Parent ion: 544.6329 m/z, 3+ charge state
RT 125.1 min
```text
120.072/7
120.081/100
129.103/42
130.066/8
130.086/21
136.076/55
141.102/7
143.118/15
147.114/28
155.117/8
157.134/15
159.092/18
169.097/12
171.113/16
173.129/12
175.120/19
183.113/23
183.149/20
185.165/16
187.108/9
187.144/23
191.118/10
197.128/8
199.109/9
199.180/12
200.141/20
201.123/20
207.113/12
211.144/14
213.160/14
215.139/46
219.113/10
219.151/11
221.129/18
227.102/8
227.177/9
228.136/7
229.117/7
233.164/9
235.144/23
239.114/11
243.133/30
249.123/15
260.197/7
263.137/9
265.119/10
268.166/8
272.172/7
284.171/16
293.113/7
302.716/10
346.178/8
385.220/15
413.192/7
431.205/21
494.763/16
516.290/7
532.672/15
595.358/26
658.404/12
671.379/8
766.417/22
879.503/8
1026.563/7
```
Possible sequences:
- LEYVTFIGNPITHK	0.99
Chemical formula: C77H118N18O21
Precursor mass error: +3.0 ppm
Bond coverage: 8 of 13
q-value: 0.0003
Source protein: Probable U2 small nuclear ribonucleoprotein A' (mog-2, Q9BLB6)
Location: 115-128
Protein's organism: Caenorhabditis elegans
Matched peaks:
- 120.081: immonium F
- 136.076: immonium Y
- 215.139: a2
- 129.103: y1-H2O
- 243.133: b2
- 147.114: y1
- 595.358: y5
- 766.417: y7
- 130.086: y1-NH3
- 284.171: y2
- 385.220: y3
- 879.503: y8
- 1026.563: y9

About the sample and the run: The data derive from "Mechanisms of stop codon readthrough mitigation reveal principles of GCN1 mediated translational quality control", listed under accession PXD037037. Organisms in this study: Caenorhabditis elegans and Homo sapiens. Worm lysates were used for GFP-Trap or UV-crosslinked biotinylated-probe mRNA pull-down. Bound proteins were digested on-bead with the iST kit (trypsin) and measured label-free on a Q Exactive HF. The peptides result from digestion with trypsin. Acquisition details: instrument Q Exactive HF, fragmentation HCD.